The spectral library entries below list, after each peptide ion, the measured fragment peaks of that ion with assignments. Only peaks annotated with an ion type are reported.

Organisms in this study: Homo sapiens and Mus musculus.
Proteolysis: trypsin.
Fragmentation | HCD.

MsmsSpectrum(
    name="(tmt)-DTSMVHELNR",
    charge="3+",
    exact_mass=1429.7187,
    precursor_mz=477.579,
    data=[
    (110.071,657,"imm H"),
    (112.087,30,"imm R-NH3"),
    (158.092,39,"y1-NH3"),
    (175.119,238,"y1"),
    (230.170,118,"tag ion"),
    (237.135,50,"internal-VH"),
    (239.114,73,"internal-HE-CO"),
    (249.099,43,"internal-HE-H2O"),
    (267.109,172,"internal-HE"),
    (272.135,127,"y2-NH3"),
    (289.162,77,"y2"),
    (334.677,469,"y5²⁺"),
    (345.197,109,"b1"),
    (362.183,57,"internal-HEL-H2O"),
    (366.177,28,"internal-VHE"),
    (380.192,41,"internal-HEL"),
    (384.212,22,"y6²⁺"),
    (385.218,48,"y3-NH3"),
    (402.246,385,"y3"),
    (418.249,45,"a2"),
    (428.235,26,"b2-H2O"),
    (446.245,202,"b2"),
    (450.726,69,"b6²⁺"),
    (494.236,28,"internal-HELN"),
    (505.282,143,"a3"),
    (513.277,110,"y4-H2O"),
    (515.262,229,"b3-H2O"),
    (531.288,825,"y4"),
    (533.276,999,"b3"),
    (636.322,389,"a4"),
    (646.306,134,"b4-H2O"),
    (651.321,86,"y5-NH3"),
    (664.317,894,"b4"),
    (668.346,640,"y5"),
    (735.390,136,"a5"),
    (763.384,372,"b5"),
    (767.413,121,"y6"),
    (898.454,20,"y7")
]
)
Estimated probability: 0.99

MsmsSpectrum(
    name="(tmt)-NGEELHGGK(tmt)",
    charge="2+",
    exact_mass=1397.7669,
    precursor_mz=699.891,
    data=[
    (110.071,51,"imm H"),
    (230.170,828,"tag ion"),
    (314.193,47,"y4²⁺"),
    (316.220,92,"a1"),
    (344.213,249,"b1"),
    (373.238,48,"a2"),
    (376.276,168,"y1"),
    (380.196,34,"internal-ELH"),
    (401.235,95,"b2"),
    (433.297,243,"y2"),
    (490.319,999,"y3"),
    (502.283,147,"a3"),
    (530.279,338,"b3"),
    (627.378,644,"y4"),
    (631.325,213,"a4"),
    (642.293,50,"b4-NH3"),
    (659.320,869,"b4"),
    (690.884,131,"precursor-H2O²⁺"),
    (691.378,378,"precursor-NH3²⁺"),
    (740.462,295,"y5"),
    (744.408,202,"a5"),
    (772.403,516,"b5"),
    (851.500,53,"y6-H2O"),
    (869.506,130,"y6"),
    (881.467,190,"a6"),
    (891.451,35,"b6-H2O"),
    (909.462,321,"b6"),
    (966.484,127,"b7"),
    (998.538,50,"y7"),
    (1023.496,61,"b8"),
    (1055.567,195,"y8")
]
)
Estimated probability: 0.99